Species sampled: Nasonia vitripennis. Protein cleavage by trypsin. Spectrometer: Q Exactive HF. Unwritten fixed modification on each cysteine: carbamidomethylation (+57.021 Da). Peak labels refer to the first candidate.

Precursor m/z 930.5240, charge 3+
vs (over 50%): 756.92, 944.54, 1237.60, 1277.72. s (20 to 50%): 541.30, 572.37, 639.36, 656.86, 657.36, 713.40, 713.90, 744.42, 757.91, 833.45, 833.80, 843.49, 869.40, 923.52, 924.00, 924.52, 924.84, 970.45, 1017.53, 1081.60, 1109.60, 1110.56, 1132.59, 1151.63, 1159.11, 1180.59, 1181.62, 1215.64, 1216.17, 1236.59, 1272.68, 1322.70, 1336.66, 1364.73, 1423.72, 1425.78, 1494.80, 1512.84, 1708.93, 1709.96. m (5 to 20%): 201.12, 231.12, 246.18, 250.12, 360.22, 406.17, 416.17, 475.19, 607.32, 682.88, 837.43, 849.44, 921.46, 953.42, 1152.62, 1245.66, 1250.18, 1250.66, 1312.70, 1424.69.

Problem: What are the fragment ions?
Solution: 246.18 is y2, 360.22 is y3, 572.37 is y5, 744.42 is y7, 843.49 is y8, 944.54 is y9, 1081.60 is y10, 541.30 is y10^2, 1277.72 is y12, 639.36 is y12^2, 1364.73 is y13, 682.88 is y13^2, 1017.53 is b8, 607.32 is b10^2, 1312.70 is b11, 656.86 is b11^2, 1425.78 is b12, 713.40 is b12^2, 1512.84 is b13, 756.92 is b13^2, 1708.93 is b15, 923.52 is b16^2, 1109.60 is b20^2, 1159.11 is b21^2, 1272.68 is b23^2, 1494.80 is b13-H2O, 924.52 is p-H2O^3, 924.84 is p-NH3^3, 201.12 is internal-LS, 657.36 is b11^2 isotope

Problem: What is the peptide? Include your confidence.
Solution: YKHGFIRDPVVLSPVHTVGDVLNVK
Probability correct: 0.99
Runners-up: none found

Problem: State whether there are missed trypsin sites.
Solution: No cut occurred after K2 and R7, so the count is 2.

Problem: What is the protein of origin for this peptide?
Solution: Inosine-5'-monophosphate dehydrogenase (A0A7M7T9R4), residues 114 to 138.

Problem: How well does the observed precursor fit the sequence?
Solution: The calculated m/z is 930.5202, so the error is +4.1 ppm.